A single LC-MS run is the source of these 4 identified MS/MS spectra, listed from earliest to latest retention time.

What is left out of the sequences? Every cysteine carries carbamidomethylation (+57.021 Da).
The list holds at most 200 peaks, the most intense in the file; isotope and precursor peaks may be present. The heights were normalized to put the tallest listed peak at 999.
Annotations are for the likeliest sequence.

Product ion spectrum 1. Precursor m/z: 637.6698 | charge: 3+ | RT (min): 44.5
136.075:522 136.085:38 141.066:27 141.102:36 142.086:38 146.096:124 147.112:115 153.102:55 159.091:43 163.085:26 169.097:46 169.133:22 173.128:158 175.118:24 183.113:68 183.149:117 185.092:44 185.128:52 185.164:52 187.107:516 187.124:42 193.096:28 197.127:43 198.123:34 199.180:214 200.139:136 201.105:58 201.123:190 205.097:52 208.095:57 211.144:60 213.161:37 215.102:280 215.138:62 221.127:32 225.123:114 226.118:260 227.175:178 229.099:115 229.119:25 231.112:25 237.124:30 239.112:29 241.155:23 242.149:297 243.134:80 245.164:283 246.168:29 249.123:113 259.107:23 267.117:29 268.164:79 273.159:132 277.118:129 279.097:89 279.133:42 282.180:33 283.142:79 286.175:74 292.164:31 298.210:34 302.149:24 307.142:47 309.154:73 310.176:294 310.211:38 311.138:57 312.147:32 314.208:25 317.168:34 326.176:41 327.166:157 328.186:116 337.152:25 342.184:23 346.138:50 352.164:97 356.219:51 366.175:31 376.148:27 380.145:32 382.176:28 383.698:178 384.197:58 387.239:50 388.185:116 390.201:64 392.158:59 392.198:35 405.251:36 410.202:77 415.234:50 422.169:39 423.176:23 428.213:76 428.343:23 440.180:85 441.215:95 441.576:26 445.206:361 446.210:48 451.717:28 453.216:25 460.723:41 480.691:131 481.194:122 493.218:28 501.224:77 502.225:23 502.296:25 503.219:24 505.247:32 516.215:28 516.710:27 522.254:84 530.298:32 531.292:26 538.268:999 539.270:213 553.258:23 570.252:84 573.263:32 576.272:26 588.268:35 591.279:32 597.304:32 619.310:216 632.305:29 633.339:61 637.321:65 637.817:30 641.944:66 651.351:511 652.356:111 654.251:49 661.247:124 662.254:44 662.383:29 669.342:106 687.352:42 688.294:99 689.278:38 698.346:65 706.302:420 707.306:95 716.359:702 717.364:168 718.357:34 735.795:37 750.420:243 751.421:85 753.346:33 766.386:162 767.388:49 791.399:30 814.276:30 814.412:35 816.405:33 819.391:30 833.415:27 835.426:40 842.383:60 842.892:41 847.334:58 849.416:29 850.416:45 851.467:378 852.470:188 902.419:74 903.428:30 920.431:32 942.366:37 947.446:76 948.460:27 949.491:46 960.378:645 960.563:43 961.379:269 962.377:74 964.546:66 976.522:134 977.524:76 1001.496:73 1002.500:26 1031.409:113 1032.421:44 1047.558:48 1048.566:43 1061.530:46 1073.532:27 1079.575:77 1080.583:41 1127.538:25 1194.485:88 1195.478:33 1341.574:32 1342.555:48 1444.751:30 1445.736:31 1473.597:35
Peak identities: 147.112 (y1); 310.176 (y2); 441.215 (y3); 538.268 (y4); 651.351 (y5); 326.176 (y5^2); 750.420 (y6); 851.467 (y7); 964.546 (y8); 1079.575 (y9); 835.426 (y14^2); 242.149 (b2); 947.446 (b8); 292.164 (y2-H2O); 531.292 (y9-H2O^2); 225.123 (b2-NH3); 814.412 (b7-H2O); 309.154 (int PQT-H2O); 310.211 (int VLP); 314.208 (int ITV); 327.166 (int PQT); 342.184 (int LPM); 380.145 (int TYD); 428.213 (int PQTT); 481.194 (int TTYD); 505.247 (int LPMY); 591.279 (int PQTTY); 706.302 (int PQTTYD); 136.075 (Y immonium); 539.270 (y4 M+1); 652.356 (y5 M+1); 707.306 (int PQTTYD M+1); 751.421 (y6 M+1); 852.470 (y7 M+1); 1080.583 (y9 M+1)
Ranked matches: {"LQPQTTYDITVLPMYK": "confident"}
PTMs: none; Molecular formula: C88H139N19O26S; Share of listed intensity explained: 32%

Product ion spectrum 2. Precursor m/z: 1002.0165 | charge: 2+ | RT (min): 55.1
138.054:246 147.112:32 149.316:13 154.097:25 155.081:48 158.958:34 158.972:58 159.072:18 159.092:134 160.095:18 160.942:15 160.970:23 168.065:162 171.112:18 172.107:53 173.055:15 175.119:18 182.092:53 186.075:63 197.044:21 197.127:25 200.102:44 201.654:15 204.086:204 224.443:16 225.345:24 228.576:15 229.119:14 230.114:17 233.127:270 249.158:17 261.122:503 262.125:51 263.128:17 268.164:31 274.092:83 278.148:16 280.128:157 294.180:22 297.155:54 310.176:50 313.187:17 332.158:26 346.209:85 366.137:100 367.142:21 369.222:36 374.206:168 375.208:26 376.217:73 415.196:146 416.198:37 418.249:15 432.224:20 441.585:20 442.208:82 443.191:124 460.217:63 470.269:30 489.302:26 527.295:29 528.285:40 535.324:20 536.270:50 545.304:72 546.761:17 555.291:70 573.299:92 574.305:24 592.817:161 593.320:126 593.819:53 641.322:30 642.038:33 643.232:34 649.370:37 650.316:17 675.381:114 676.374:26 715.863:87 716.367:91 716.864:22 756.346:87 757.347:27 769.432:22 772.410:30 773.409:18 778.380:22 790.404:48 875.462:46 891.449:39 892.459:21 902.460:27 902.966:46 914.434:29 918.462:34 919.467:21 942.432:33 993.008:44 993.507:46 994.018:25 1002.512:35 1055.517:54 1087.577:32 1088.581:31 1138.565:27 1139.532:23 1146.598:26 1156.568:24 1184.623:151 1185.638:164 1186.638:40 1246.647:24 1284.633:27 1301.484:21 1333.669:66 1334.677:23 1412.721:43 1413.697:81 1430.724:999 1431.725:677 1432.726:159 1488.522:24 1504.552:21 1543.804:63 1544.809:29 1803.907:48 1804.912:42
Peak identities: 147.112 (y1); 376.217 (y3); 489.302 (y4); 675.381 (y5); 790.404 (y6); 918.462 (y7); 1246.647 (y10); 1333.669 (y11); 1430.724 (y12); 715.863 (y12^2); 1543.804 (y13); 772.410 (y13^2); 1803.907 (y15); 902.460 (y15^2); 200.102 (b2); 297.155 (b3); 460.217 (b4); 573.299 (b5); 1412.721 (y12-H2O); 1413.697 (y12-NH3); 182.092 (b2-H2O); 280.128 (b3-NH3); 442.208 (b4-H2O); 443.191 (b4-NH3); 555.291 (b5-H2O); 172.107 (a2); 432.224 (a4); 545.304 (a5); 993.008 (precursor-H2O^2); 332.158 (int APY); 374.206 (int PYI); 415.196 (int DWL); 641.322 (int PSTNLQ); 159.092 (W immonium); 160.095 (W immonium M+1); 375.208 (int PYI M+1); 416.198 (int DWL M+1); 574.305 (b5 M+1); 716.367 (y12^2 M+1); 716.864 (y12^2 M+2); 902.966 (y15^2 M+1); 919.467 (y7 M+1); 993.507 (precursor-H2O^2 M+1); 1334.677 (y11 M+1); 1431.725 (y12 M+1); 1432.726 (y12 M+2); 1544.809 (y13 M+1); 1804.912 (y15 M+1)
Ranked matches: {"QAPYIPSTNLQDWLTQK": "confident"}
PTMs: none; Molecular formula: C91H139N23O28; Share of listed intensity explained: 52%

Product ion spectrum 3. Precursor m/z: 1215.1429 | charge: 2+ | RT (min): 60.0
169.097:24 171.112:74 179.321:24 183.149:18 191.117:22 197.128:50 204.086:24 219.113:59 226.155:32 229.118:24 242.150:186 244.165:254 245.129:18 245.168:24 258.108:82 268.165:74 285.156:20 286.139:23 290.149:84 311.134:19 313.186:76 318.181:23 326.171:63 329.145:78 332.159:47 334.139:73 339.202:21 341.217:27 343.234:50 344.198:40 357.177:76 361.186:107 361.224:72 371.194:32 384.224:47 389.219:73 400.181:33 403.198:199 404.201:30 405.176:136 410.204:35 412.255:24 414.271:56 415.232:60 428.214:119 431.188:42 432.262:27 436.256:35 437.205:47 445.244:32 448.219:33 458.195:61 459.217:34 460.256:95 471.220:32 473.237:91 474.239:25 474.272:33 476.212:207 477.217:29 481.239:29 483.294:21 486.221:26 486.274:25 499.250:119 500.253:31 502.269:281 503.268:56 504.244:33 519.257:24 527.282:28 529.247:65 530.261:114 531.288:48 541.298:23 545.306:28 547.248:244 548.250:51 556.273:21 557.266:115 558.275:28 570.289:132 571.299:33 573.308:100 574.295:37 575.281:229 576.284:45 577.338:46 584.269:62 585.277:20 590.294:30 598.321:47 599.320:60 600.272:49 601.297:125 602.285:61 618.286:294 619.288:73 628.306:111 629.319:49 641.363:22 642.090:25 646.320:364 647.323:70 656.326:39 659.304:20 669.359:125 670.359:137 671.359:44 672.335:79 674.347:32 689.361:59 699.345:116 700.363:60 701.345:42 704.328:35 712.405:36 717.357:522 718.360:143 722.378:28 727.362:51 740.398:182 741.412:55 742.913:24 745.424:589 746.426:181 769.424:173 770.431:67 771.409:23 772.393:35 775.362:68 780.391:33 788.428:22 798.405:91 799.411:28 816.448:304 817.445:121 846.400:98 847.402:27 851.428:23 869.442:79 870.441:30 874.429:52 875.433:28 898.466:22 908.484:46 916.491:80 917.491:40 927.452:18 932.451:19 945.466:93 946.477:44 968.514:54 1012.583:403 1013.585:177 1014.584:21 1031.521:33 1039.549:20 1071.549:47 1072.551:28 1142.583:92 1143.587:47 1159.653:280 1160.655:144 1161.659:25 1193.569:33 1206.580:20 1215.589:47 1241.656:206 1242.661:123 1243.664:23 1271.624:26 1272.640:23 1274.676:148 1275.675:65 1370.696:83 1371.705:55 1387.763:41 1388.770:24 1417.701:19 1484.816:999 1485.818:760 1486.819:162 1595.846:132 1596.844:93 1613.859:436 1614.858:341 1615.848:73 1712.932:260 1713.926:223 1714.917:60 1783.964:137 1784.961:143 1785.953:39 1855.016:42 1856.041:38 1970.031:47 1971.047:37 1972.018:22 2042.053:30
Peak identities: 244.165 (y2); 343.234 (y3); 414.271 (y4); 577.338 (y5); 745.424 (y7); 1012.583 (y10); 1159.653 (y11); 1274.676 (y12); 1387.763 (y13); 1484.816 (y14); 742.913 (y14^2); 1613.859 (y15); 1712.932 (y16); 1783.964 (y17); 1855.016 (y18); 1970.031 (y19); 171.112 (b2); 242.150 (b3); 389.219 (b4); 460.256 (b5); 575.281 (b6); 646.320 (b7); 717.357 (b8); 945.466 (b10); 1417.701 (b14); 226.155 (y2-H2O); 1595.846 (y15-H2O); 557.266 (b6-H2O); 628.306 (b7-H2O); 699.345 (b8-H2O); 927.452 (b10-H2O); 361.224 (a4); 432.262 (a5); 689.361 (a8); 169.097 (int AP); 191.117 (int AF-CO); 197.128 (int PV); 219.113 (int AF); 229.118 (int VE); 245.129 (int FP); 258.108 (int ADA); 268.165 (int PVA); 290.149 (int AAF); 326.171 (int VEP); 329.145 (int ADAA); 332.159 (int PAY); 334.139 (int FAD); 339.202 (int VAPA); 344.198 (int FPV); 357.177 (int DAAV); 361.186 (int AAFA); 371.194 (int AAVE); 403.198 (int APAY); 405.176 (int AFAD); 415.232 (int FPVA); 436.256 (int PVAPA); 473.237 (int PIDF); 502.269 (int PAYAV); 570.289 (int PIDFP); 599.320 (int PVAPAY); 669.359 (int PIDFPV); 245.168 (y2 M+1); 404.201 (int APAY M+1); 474.239 (int PIDF M+1); 503.268 (int PAYAV M+1); 576.284 (b6 M+1); 647.323 (b7 M+1); 718.360 (b8 M+1); 746.426 (y7 M+1); 946.477 (b10 M+1); 1013.585 (y10 M+1); 1014.584 (y10 M+2); 1160.655 (y11 M+1); 1161.659 (y11 M+2); 1275.675 (y12 M+1); 1388.770 (y13 M+1); 1485.818 (y14 M+1); 1486.819 (y14 M+2); 1596.844 (y15-H2O M+1); 1614.858 (y15 M+1); 1615.848 (y15 M+2); 1713.926 (y16 M+1); 1714.917 (y16 M+2); 1784.961 (y17 M+1); 1785.953 (y17 M+2); 1971.047 (y19 M+1)
Ranked matches: {"VAAFADAAVEPIDFPVAPAYAVPK": "confident"}
PTMs: none; Molecular formula: C116H173N25O32; Share of listed intensity explained: 64%

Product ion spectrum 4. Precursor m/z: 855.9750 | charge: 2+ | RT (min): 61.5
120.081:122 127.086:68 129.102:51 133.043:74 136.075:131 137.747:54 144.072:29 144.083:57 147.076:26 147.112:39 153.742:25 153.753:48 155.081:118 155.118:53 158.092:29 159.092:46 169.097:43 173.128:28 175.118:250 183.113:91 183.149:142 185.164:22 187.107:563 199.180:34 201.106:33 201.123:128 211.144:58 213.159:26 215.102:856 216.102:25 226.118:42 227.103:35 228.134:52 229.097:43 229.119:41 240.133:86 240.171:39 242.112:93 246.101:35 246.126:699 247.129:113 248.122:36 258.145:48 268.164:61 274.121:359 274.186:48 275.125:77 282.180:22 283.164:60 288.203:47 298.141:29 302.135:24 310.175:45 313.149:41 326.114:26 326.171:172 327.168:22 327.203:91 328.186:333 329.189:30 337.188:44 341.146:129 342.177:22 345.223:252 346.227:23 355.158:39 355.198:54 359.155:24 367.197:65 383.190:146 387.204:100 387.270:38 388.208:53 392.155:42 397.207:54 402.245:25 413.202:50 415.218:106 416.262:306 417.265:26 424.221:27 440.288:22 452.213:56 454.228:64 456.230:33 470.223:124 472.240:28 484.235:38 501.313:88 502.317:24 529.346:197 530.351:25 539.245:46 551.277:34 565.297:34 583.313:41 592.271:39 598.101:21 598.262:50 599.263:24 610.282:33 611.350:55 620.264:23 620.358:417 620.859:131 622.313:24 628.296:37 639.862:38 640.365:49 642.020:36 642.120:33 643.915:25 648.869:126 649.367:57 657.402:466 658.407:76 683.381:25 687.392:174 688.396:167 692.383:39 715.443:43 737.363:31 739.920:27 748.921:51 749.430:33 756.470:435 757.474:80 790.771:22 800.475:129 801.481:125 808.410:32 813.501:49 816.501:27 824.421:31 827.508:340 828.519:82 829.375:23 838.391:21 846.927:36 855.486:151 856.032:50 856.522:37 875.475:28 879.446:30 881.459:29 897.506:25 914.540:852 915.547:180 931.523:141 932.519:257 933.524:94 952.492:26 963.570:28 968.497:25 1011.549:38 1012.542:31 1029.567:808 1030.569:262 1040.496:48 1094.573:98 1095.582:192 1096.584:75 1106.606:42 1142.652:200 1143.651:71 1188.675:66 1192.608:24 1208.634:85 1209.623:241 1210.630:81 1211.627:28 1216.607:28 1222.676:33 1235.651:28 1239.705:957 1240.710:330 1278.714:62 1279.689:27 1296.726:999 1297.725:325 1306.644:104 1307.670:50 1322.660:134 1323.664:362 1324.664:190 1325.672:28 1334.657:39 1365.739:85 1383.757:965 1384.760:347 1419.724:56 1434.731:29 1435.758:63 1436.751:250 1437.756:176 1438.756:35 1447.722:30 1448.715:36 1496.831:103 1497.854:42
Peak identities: 175.118 (y1); 288.203 (y2); 345.223 (y3); 416.262 (y4); 529.346 (y5); 657.402 (y6); 756.470 (y7); 827.508 (y8); 914.540 (y9); 1029.567 (y10); 1142.652 (y11); 1239.705 (y12); 620.358 (y12^2); 1296.726 (y13); 648.869 (y13^2); 1383.757 (y14); 692.383 (y14^2); 1496.831 (y15); 748.921 (y15^2); 215.102 (b2); 328.186 (b3); 415.218 (b4); 472.240 (b5); 158.092 (y1-NH3); 897.506 (y9-NH3); 1011.549 (y10-H2O); 1222.676 (y12-NH3); 611.350 (y12-H2O^2); 1278.714 (y13-H2O); 1279.689 (y13-NH3); 639.862 (y13-H2O^2); 1365.739 (y14-H2O); 683.381 (y14-H2O^2); 739.920 (y15-H2O^2); 310.175 (b3-H2O); 397.207 (b4-H2O); 454.228 (b5-H2O); 551.277 (b6-H2O); 187.107 (a2); 127.086 (int GP-CO); 155.081 (int GP); 173.128 (int LS-CO); 183.113 (int LS-H2O); 183.149 (int PL-CO); 185.164 (int VL-CO); 201.123 (int LS); 211.144 (int PL); 213.159 (int VL); 228.134 (int VQ); 229.119 (int LD); 240.133 (int LSG-H2O); 242.112 (int SGP); 258.145 (int LSG); 268.164 (int GPL); 326.171 (int PLD); 355.198 (int LSGP); 383.190 (int GPLD); 413.202 (int PLDS); 329.189 (b3 M+1); 346.227 (y3 M+1); 417.265 (y4 M+1); 530.351 (y5 M+1); 620.859 (y12^2 M+1); 640.365 (y13-H2O^2 M+1); 649.367 (y13^2 M+1); 658.407 (y6 M+1); 757.474 (y7 M+1); 915.547 (y9 M+1); 1030.569 (y10 M+1); 1143.651 (y11 M+1); 1240.710 (y12 M+1); 1297.725 (y13 M+1); 1384.760 (y14 M+1)
Ranked matches: {"DVLSGPLDSAVQLAGLR": "confident"}
PTMs: none; Molecular formula: C74H127N21O25; Share of listed intensity explained: 61%

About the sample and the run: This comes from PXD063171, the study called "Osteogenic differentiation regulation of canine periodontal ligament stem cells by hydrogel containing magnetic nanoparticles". The material is from Canis lupus lupus. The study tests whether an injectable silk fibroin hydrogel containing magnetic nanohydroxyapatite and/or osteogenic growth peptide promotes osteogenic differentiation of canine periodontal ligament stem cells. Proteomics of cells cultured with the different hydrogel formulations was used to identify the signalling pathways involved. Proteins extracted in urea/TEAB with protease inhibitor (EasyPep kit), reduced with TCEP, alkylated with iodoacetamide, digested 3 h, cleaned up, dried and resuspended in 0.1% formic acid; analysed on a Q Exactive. Sample conditions: material: periodontal ligament stem cells. Protease for the digest: trypsin. Data acquired on Q Exactive.